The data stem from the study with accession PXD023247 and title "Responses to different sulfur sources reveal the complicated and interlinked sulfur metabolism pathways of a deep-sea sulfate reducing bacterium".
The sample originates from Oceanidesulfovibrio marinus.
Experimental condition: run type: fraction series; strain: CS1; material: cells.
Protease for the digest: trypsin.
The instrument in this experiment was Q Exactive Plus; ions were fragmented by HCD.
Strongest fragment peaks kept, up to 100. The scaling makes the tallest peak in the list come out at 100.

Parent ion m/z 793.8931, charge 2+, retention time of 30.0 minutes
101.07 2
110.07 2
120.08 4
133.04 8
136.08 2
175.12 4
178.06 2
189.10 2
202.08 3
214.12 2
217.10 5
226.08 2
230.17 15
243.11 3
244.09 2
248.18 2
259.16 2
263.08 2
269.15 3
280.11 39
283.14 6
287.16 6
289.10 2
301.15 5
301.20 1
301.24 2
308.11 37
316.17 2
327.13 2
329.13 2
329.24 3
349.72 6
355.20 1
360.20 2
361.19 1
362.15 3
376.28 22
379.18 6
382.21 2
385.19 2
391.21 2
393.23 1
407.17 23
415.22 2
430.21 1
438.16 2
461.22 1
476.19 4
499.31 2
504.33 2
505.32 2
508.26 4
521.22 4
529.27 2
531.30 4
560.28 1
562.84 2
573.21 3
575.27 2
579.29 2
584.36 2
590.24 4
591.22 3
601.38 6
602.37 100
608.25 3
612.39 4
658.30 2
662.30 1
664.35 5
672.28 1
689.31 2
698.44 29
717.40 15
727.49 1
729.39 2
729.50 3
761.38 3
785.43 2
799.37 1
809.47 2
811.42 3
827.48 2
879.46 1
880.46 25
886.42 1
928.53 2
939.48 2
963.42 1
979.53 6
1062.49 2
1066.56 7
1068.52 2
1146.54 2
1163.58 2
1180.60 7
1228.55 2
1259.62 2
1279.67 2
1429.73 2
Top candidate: C[Carbamidomethyl]FVNSVYDPEK[TMT6plex] (0.99)
Theoretical neutral mass: 1585.7649 Da | Intensity explained: 64% | Bonds covered: 9 of 10 | Precursor neutral mass: 1585.772 Da
What each peak is: [(120.08, "immonium F"), (133.04, "a1"), (136.08, "immonium Y"), (202.08, "NS internal"), (214.12, "VN internal"), (230.17, "intact tag"), (280.11, "a2"), (283.14, "VNS-H2O internal"), (301.15, "VNS internal"), (308.11, "b2"), (361.19, "FVN internal"), (376.28, "y1"), (379.18, "a3"), (407.17, "b3"), (505.32, "y2"), (521.22, "b4"), (584.36, "y3-H2O"), (590.24, "b5-H2O"), (591.22, "b5-NH3"), (602.37, "y3"), (608.25, "b5"), (689.31, "b6-H2O"), (717.40, "y4"), (880.46, "y5"), (979.53, "y6"), (1066.56, "y7"), (1163.58, "y8-NH3"), (1180.60, "y8"), (1279.67, "y9")]